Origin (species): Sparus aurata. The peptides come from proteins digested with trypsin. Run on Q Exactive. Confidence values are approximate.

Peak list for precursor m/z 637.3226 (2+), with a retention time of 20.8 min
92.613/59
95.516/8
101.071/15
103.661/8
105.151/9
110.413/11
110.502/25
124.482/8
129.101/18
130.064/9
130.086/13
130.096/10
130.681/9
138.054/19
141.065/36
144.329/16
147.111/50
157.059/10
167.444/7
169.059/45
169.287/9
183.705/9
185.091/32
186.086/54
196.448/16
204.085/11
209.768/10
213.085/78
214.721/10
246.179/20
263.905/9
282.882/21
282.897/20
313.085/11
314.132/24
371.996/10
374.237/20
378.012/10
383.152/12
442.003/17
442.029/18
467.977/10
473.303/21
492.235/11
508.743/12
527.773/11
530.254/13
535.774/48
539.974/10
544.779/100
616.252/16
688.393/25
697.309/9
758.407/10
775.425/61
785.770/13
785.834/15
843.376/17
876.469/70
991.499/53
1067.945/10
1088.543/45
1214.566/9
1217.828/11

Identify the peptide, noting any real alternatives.
ANPDTSSQVQVK (confident)

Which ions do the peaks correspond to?
101.07 Imm-Q | 129.10 y1-H2O | 130.09 y1-NH3 | 147.11 y1 | 169.06 b2-NH3 | 185.09 int. PD-CO | 186.09 b2 | 213.09 int. PD | 246.18 y2 | 314.13 int. PDT | 374.24 y3 | 473.30 y4 | 535.77 y10-H2O++ | 544.78 y10++ | 616.25 int. PDTSSQ | 688.39 y6 | 758.41 y7-NH3 | 775.43 y7 | 876.47 y8 | 991.50 y9 | 1088.54 y10

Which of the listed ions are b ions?
b2.

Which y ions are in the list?
y1, y2, y3, y4, y6, y7, y8, y9 and y10.

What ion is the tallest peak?
m/z 544.779 is y10++: the last 10 residues (PDTSSQVQVK), charge 2+.